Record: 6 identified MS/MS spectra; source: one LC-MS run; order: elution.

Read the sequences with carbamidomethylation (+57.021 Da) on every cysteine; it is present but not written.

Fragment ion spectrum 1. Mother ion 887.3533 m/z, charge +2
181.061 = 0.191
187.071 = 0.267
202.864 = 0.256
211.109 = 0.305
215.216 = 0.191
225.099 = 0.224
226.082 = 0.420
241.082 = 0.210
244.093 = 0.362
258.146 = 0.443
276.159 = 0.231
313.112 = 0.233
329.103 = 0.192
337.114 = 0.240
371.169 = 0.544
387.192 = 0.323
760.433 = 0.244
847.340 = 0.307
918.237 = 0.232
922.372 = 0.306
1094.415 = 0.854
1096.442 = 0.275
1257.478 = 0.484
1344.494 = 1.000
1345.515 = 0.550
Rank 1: GEGSVSYGDNNMCNNR - very likely, 90%
Mods: only the fixed ones | Formula: C67H104N24O29S2 | Calculated mass: 1772.6842 Da | Precursor neutral mass: 1772.692 Da | Stretches of unproven order: G1-E2, S4-V5, G8-D9, N10-R16
Labelled peaks:
181.061 = 0.191 ?
187.071 = 0.267 b2
202.864 = 0.256 ?
211.109 = 0.305 ?
215.216 = 0.191 ?
225.099 = 0.224 ?
226.082 = 0.420 b3-H2O
241.082 = 0.210 ?
244.093 = 0.362 b3
258.146 = 0.443 ?
276.159 = 0.231 ?
313.112 = 0.233 b4-H2O
329.103 = 0.192 ?
337.114 = 0.240 ?
371.169 = 0.544 ?
387.192 = 0.323 ?
760.433 = 0.244 ?
847.340 = 0.307 ?
918.237 = 0.232 ?
922.372 = 0.306 y7
1094.415 = 0.854 y9
1096.442 = 0.275 ?
1257.478 = 0.484 y10
1344.494 = 1.000 y11
1345.515 = 0.550 ?

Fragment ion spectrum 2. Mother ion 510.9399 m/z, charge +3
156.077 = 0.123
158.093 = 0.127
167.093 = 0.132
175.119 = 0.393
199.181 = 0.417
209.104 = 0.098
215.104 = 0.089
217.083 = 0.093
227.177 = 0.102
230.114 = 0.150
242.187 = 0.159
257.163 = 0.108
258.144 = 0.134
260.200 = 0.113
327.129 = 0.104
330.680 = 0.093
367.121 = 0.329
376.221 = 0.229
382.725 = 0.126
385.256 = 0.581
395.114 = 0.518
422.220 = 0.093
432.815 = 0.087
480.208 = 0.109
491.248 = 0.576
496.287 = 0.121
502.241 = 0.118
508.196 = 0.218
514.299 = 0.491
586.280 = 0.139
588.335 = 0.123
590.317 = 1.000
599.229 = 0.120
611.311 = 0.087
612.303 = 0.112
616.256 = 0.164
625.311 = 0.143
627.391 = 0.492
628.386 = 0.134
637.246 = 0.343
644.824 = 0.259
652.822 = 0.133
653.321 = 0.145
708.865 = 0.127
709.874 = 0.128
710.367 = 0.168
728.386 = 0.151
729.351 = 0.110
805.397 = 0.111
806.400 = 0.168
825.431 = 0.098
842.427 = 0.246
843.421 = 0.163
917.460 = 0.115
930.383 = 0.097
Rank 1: IIKEDENVVDTQK - near certain, 99%
Mods: none | Formula: C65H111N17O25 | Calculated mass: 1529.7937 Da | Precursor neutral mass: 1529.798 Da | Stretches of unproven order: K3-E6, T11-K13
Labelled peaks:
156.077 = 0.123 ?
158.093 = 0.127 ?
167.093 = 0.132 ?
175.119 = 0.393 ?
199.181 = 0.417 a2
209.104 = 0.098 ?
215.104 = 0.089 ?
217.083 = 0.093 ?
227.177 = 0.102 b2
230.114 = 0.150 ?
242.187 = 0.159 ?
257.163 = 0.108 y2-H2O
258.144 = 0.134 y2-NH3
260.200 = 0.113 ?
327.129 = 0.104 ?
330.680 = 0.093 ?
367.121 = 0.329 ?
376.221 = 0.229 y3
382.725 = 0.126 ?
385.256 = 0.581 ?
395.114 = 0.518 ?
422.220 = 0.093 ?
432.815 = 0.087 ?
480.208 = 0.109 ?
491.248 = 0.576 y4
496.287 = 0.121 ?
502.241 = 0.118 ?
508.196 = 0.218 ?
514.299 = 0.491 ?
586.280 = 0.139 ?
588.335 = 0.123 ?
590.317 = 1.000 y5
599.229 = 0.120 ?
611.311 = 0.087 ?
612.303 = 0.112 ?
616.256 = 0.164 ?
625.311 = 0.143 ?
627.391 = 0.492 ?
628.386 = 0.134 ?
637.246 = 0.343 ?
644.824 = 0.259 ?
652.822 = 0.133 y11 2+
653.321 = 0.145 y11 2+ 13C
708.865 = 0.127 ?
709.874 = 0.128 ?
710.367 = 0.168 ?
728.386 = 0.151 b6
729.351 = 0.110 ?
805.397 = 0.111 ?
806.400 = 0.168 ?
825.431 = 0.098 ?
842.427 = 0.246 b7
843.421 = 0.163 ?
917.460 = 0.115 ?
930.383 = 0.097 ?

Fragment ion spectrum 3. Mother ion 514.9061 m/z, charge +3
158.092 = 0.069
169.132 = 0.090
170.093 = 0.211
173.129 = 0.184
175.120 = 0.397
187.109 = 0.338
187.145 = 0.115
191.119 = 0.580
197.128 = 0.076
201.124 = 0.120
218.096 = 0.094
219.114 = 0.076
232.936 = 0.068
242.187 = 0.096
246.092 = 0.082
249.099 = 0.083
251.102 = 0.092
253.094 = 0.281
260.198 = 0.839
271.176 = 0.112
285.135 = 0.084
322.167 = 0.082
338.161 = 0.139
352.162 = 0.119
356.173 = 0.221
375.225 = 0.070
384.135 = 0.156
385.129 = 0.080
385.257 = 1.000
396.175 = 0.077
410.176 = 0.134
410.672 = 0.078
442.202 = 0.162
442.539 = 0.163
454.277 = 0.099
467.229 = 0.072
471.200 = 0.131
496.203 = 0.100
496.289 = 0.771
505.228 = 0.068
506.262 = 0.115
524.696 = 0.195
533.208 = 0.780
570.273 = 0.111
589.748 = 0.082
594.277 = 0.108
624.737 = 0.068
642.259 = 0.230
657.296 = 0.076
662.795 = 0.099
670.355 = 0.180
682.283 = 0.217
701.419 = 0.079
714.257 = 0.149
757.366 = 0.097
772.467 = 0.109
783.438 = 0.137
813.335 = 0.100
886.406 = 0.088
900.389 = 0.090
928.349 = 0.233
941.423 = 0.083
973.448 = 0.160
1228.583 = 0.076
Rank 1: AFHDVSENHMDLK - near certain, 99%
Mods: none | Formula: C66H99N19O22S | Calculated mass: 1541.6933 Da | Precursor neutral mass: 1541.696 Da | Stretches of unproven order: A1-F2, L12-K13
Labelled peaks:
158.092 = 0.069 ?
169.132 = 0.090 ?
170.093 = 0.211 ?
173.129 = 0.184 ?
175.120 = 0.397 ?
187.109 = 0.338 ?
187.145 = 0.115 ?
191.119 = 0.580 a2
197.128 = 0.076 ?
201.124 = 0.120 ?
218.096 = 0.094 ?
219.114 = 0.076 b2
232.936 = 0.068 ?
242.187 = 0.096 y2-H2O
246.092 = 0.082 ?
249.099 = 0.083 ?
251.102 = 0.092 ?
253.094 = 0.281 ?
260.198 = 0.839 y2
271.176 = 0.112 ?
285.135 = 0.084 ?
322.167 = 0.082 y5 2+
338.161 = 0.139 b3-H2O
352.162 = 0.119 internal HDV
356.173 = 0.221 b3
375.225 = 0.070 y3
384.135 = 0.156 internal HMD
385.129 = 0.080 ?
385.257 = 1.000 ?
396.175 = 0.077 ?
410.176 = 0.134 ?
410.672 = 0.078 ?
442.202 = 0.162 y11 3+
442.539 = 0.163 y11 3+ 13C
454.277 = 0.099 ?
467.229 = 0.072 ?
471.200 = 0.131 b4
496.203 = 0.100 ?
496.289 = 0.771 ?
505.228 = 0.068 ?
506.262 = 0.115 y4
524.696 = 0.195 ?
533.208 = 0.780 ?
570.273 = 0.111 b5
589.748 = 0.082 ?
594.277 = 0.108 y10 2+
624.737 = 0.068 ?
642.259 = 0.230 b11 2+
657.296 = 0.076 b6
662.795 = 0.099 y11 2+
670.355 = 0.180 ?
682.283 = 0.217 ?
701.419 = 0.079 ?
714.257 = 0.149 ?
757.366 = 0.097 y6
772.467 = 0.109 ?
783.438 = 0.137 ?
813.335 = 0.100 ?
886.406 = 0.088 y7
900.389 = 0.090 b8
928.349 = 0.233 ?
941.423 = 0.083 ?
973.448 = 0.160 y8
1228.583 = 0.076 ?

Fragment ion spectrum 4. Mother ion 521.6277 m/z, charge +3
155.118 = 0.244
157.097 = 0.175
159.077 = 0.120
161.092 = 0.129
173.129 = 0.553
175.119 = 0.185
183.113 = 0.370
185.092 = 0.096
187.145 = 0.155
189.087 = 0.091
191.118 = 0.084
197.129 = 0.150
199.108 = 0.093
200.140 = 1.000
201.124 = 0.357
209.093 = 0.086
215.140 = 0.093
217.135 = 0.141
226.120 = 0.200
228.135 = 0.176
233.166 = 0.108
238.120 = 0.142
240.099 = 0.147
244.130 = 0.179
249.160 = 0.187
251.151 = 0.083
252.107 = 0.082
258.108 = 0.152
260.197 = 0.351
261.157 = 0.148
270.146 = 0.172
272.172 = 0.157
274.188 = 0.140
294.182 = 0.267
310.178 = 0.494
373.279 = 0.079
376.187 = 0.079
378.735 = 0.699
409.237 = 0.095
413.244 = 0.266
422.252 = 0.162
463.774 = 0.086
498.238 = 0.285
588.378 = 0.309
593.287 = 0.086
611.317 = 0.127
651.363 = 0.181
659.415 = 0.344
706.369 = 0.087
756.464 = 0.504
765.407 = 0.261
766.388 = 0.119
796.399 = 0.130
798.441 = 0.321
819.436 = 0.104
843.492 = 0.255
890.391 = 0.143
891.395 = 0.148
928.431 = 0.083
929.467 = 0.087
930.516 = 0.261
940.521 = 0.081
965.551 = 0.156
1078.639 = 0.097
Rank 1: NIEQINNNHLIIK - very likely, 90%
Mods: none | Formula: C68H115N21O21 | Calculated mass: 1561.8576 Da | Precursor neutral mass: 1561.861 Da | Stretches of unproven order: N1-I2, E3-Q4, N6-L10, I12-K13
Labelled peaks:
155.118 = 0.244 ?
157.097 = 0.175 ?
159.077 = 0.120 ?
161.092 = 0.129 ?
173.129 = 0.553 ?
175.119 = 0.185 ?
183.113 = 0.370 ?
185.092 = 0.096 ?
187.145 = 0.155 y3 2+
189.087 = 0.091 ?
191.118 = 0.084 ?
197.129 = 0.150 ?
199.108 = 0.093 ?
200.140 = 1.000 a2
201.124 = 0.357 ?
209.093 = 0.086 ?
215.140 = 0.093 ?
217.135 = 0.141 ?
226.120 = 0.200 ?
228.135 = 0.176 b2
233.166 = 0.108 ?
238.120 = 0.142 ?
240.099 = 0.147 ?
244.130 = 0.179 ?
249.160 = 0.187 ?
251.151 = 0.083 ?
252.107 = 0.082 ?
258.108 = 0.152 ?
260.197 = 0.351 y2
261.157 = 0.148 ?
270.146 = 0.172 ?
272.172 = 0.157 ?
274.188 = 0.140 ?
294.182 = 0.267 ?
310.178 = 0.494 ?
373.279 = 0.079 y3
376.187 = 0.079 ?
378.735 = 0.699 ?
409.237 = 0.095 ?
413.244 = 0.266 ?
422.252 = 0.162 ?
463.774 = 0.086 ?
498.238 = 0.285 ?
588.378 = 0.309 ?
593.287 = 0.086 ?
611.317 = 0.127 ?
651.363 = 0.181 ?
659.415 = 0.344 ?
706.369 = 0.087 ?
756.464 = 0.504 ?
765.407 = 0.261 ?
766.388 = 0.119 ?
796.399 = 0.130 ?
798.441 = 0.321 ?
819.436 = 0.104 ?
843.492 = 0.255 ?
890.391 = 0.143 ?
891.395 = 0.148 ?
928.431 = 0.083 ?
929.467 = 0.087 ?
930.516 = 0.261 ?
940.521 = 0.081 ?
965.551 = 0.156 y8
1078.639 = 0.097 y9

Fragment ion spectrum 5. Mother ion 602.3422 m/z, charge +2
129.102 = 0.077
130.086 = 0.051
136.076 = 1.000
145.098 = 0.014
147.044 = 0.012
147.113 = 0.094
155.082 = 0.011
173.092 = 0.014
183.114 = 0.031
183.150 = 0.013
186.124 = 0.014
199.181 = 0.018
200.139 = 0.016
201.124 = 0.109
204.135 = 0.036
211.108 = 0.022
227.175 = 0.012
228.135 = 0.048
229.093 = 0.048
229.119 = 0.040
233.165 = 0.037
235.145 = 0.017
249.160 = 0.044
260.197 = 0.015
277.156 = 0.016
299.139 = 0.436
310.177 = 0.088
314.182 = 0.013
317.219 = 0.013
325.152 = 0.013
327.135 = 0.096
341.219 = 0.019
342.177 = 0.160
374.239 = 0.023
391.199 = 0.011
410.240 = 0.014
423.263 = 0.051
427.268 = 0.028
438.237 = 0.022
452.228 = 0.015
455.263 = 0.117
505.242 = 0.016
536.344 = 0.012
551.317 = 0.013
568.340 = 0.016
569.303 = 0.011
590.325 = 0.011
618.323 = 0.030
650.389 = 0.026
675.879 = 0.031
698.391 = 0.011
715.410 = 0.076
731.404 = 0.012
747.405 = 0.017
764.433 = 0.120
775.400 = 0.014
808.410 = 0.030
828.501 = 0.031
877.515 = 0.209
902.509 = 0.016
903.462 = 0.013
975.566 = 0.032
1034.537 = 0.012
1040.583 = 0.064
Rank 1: EVFINNINIK - very likely, 90%
Mods: none | Formula: C55H90N14O16 | Calculated mass: 1202.6659 Da | Precursor neutral mass: 1202.670 Da | Stretches of unproven order: E1-V2, N5-I7
Labelled peaks:
129.102 = 0.077 y1-H2O
130.086 = 0.051 y1-NH3
136.076 = 1.000 ?
145.098 = 0.014 ?
147.044 = 0.012 ?
147.113 = 0.094 y1
155.082 = 0.011 ?
173.092 = 0.014 ?
183.114 = 0.031 ?
183.150 = 0.013 ?
186.124 = 0.014 ?
199.181 = 0.018 ?
200.139 = 0.016 ?
201.124 = 0.109 a2
204.135 = 0.036 ?
211.108 = 0.022 b2-H2O
227.175 = 0.012 ?
228.135 = 0.048 ?
229.093 = 0.048 ?
229.119 = 0.040 b2
233.165 = 0.037 ?
235.145 = 0.017 ?
249.160 = 0.044 ?
260.197 = 0.015 y2
277.156 = 0.016 ?
299.139 = 0.436 ?
310.177 = 0.088 ?
314.182 = 0.013 ?
317.219 = 0.013 ?
325.152 = 0.013 ?
327.135 = 0.096 ?
341.219 = 0.019 ?
342.177 = 0.160 ?
374.239 = 0.023 y3
391.199 = 0.011 ?
410.240 = 0.014 ?
423.263 = 0.051 ?
427.268 = 0.028 ?
438.237 = 0.022 ?
452.228 = 0.015 ?
455.263 = 0.117 ?
505.242 = 0.016 ?
536.344 = 0.012 ?
551.317 = 0.013 ?
568.340 = 0.016 ?
569.303 = 0.011 ?
590.325 = 0.011 ?
618.323 = 0.030 ?
650.389 = 0.026 ?
675.879 = 0.031 ?
698.391 = 0.011 y6-NH3
715.410 = 0.076 y6
731.404 = 0.012 ?
747.405 = 0.017 ?
764.433 = 0.120 ?
775.400 = 0.014 ?
808.410 = 0.030 ?
828.501 = 0.031 y7
877.515 = 0.209 ?
902.509 = 0.016 ?
903.462 = 0.013 ?
975.566 = 0.032 y8
1034.537 = 0.012 ?
1040.583 = 0.064 ?

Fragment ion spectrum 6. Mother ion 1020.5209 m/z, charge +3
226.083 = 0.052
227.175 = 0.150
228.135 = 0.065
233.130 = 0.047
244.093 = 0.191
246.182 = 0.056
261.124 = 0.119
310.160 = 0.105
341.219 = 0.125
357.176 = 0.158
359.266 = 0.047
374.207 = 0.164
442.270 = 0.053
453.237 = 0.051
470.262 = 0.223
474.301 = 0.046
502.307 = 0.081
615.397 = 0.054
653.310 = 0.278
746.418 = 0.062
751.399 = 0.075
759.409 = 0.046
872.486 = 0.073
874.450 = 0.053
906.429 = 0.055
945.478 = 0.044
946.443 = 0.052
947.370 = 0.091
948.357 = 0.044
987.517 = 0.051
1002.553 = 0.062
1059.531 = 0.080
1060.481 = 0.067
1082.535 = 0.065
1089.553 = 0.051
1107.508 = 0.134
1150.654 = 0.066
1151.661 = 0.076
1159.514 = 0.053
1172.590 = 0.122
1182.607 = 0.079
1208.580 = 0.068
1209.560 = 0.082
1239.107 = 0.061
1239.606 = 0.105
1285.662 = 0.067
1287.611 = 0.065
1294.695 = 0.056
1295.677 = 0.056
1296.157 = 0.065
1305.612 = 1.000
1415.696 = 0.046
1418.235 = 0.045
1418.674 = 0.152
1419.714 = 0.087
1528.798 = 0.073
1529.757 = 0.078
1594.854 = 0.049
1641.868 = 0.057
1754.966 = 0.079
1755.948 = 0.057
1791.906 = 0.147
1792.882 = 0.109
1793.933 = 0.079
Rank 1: ILNELNADGAEKPYIIPTSNCSANDIVK - near certain, 99%
Mods: only the fixed ones | Formula: C132H215N35O46S | Calculated mass: 3058.5281 Da | Precursor neutral mass: 3058.541 Da | Stretches of unproven order: N6-K12, P13-I15, S19-N20, S22-N24, V27-K28
Labelled peaks:
226.083 = 0.052 internal NE-H2O
227.175 = 0.150 b2
228.135 = 0.065 internal LN
233.130 = 0.047 internal PY-CO
244.093 = 0.191 internal NE
246.182 = 0.056 y2
261.124 = 0.119 internal PY
310.160 = 0.105 ?
341.219 = 0.125 b3
357.176 = 0.158 internal LNE
359.266 = 0.047 y3
374.207 = 0.164 internal PYI
442.270 = 0.053 a4
453.237 = 0.051 b4-NH3
470.262 = 0.223 b4
474.301 = 0.046 y4
502.307 = 0.081 internal KPYI
615.397 = 0.054 ?
653.310 = 0.278 y12 2+
746.418 = 0.062 y7
751.399 = 0.075 b7-NH3
759.409 = 0.046 ?
872.486 = 0.073 ?
874.450 = 0.053 ?
906.429 = 0.055 y8
945.478 = 0.044 ?
946.443 = 0.052 ?
947.370 = 0.091 ?
948.357 = 0.044 ?
987.517 = 0.051 ?
1002.553 = 0.062 ?
1059.531 = 0.080 ?
1060.481 = 0.067 ?
1082.535 = 0.065 ?
1089.553 = 0.051 ?
1107.508 = 0.134 y10
1150.654 = 0.066 ?
1151.661 = 0.076 ?
1159.514 = 0.053 ?
1172.590 = 0.122 ?
1182.607 = 0.079 ?
1208.580 = 0.068 y11
1209.560 = 0.082 ?
1239.107 = 0.061 y23 2+
1239.606 = 0.105 y23 2+ 13C
1285.662 = 0.067 ?
1287.611 = 0.065 y12-H2O
1294.695 = 0.056 ?
1295.677 = 0.056 ?
1296.157 = 0.065 ?
1305.612 = 1.000 y12
1415.696 = 0.046 ?
1418.235 = 0.045 ?
1418.674 = 0.152 y13
1419.714 = 0.087 ?
1528.798 = 0.073 ?
1529.757 = 0.078 ?
1594.854 = 0.049 ?
1641.868 = 0.057 b15
1754.966 = 0.079 b16
1755.948 = 0.057 ?
1791.906 = 0.147 y16
1792.882 = 0.109 ?
1793.933 = 0.079 ?

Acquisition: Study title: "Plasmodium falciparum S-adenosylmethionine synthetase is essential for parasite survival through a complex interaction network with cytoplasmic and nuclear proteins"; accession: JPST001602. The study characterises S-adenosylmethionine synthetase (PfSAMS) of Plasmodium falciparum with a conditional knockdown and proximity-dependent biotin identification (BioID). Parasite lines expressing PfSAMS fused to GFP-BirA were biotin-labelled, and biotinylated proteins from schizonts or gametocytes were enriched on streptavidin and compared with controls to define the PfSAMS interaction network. Conditions of this sample: organism: Plasmodium falciparum; strain: NF54; extract: streptavidin pull-down of biotinylated proteins; method: nanoLC-MS/MS Orbitrap Exploris 480 DDA positive mode. The digest was prepared with trypsin. Precursor fragmentation: HCD.